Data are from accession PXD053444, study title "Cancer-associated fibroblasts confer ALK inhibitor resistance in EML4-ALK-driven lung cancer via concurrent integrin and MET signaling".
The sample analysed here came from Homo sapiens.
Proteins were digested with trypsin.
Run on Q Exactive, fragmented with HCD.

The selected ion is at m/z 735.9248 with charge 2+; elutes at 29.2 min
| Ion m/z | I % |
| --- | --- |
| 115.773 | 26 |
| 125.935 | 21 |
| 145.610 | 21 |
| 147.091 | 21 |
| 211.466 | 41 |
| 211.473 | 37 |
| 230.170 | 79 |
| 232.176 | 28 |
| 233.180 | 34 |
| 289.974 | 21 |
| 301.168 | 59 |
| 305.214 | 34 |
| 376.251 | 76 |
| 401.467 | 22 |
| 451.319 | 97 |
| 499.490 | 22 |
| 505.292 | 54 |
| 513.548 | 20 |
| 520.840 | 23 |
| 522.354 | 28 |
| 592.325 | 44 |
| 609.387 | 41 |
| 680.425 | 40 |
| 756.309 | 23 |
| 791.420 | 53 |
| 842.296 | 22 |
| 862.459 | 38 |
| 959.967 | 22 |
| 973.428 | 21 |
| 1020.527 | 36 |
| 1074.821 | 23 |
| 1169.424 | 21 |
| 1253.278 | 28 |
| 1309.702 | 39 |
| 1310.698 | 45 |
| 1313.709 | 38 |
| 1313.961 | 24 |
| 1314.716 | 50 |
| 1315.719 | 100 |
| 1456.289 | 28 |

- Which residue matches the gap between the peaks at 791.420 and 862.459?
  Peak-to-peak difference 71.039; matches alanine (A), residue mass 71.037.

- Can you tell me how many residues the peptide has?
  9 amino acid residues.

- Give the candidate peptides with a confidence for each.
  1. (+304.21)-AESAQASAK(+304.21) (prob. 0.99)

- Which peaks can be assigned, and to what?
  451.319,y1
376.251,b1
505.292,b2
791.420,b5
592.325,b3
609.387,y3
680.425,y4
862.459,b6
1020.527,b8
305.214,whole tag
522.354,y2